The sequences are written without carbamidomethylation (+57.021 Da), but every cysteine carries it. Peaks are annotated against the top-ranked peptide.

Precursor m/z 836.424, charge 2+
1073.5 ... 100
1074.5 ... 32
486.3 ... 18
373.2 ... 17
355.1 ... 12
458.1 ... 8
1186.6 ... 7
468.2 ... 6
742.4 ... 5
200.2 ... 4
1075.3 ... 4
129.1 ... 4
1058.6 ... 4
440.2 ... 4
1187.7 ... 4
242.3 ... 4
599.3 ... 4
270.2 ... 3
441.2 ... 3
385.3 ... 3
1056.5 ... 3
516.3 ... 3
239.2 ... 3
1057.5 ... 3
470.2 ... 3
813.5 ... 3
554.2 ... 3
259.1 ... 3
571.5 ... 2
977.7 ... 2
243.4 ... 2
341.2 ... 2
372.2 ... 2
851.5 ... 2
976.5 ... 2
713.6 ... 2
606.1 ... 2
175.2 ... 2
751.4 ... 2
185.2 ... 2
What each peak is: 175.2 y1 | 259.1 b2 | 270.2 y2-18 | 355.1 b3-18 | 373.2 b3 | 385.3 y3 | 458.1 a4 | 468.2 b4-18 | 486.3 b4 | 516.3 y4 | 599.3 b5 | 742.4 y6 | 813.5 y7 | 976.5 y8 | 1056.5 y9-17 | 1073.5 y9 | 1074.5 y9 13C | 1186.6 y10 | 1187.7 y10 13C
Assignment: EENLIPYAPEMPIR
Match probability: 99%
Mods: none; Theoretical neutral mass: 1670.8338 Da; Intensity explained: 79%; Cleavages seen: 10 of 13

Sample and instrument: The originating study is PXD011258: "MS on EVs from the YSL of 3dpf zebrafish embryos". Source organism: Danio rerio. The sample: material: extracellular vesicles. Protein digestion was performed with trypsin. The measurements used LTQ Orbitrap as the mass spectrometer and HCD for fragmentation. Fragment tolerance: 0.5 m/z.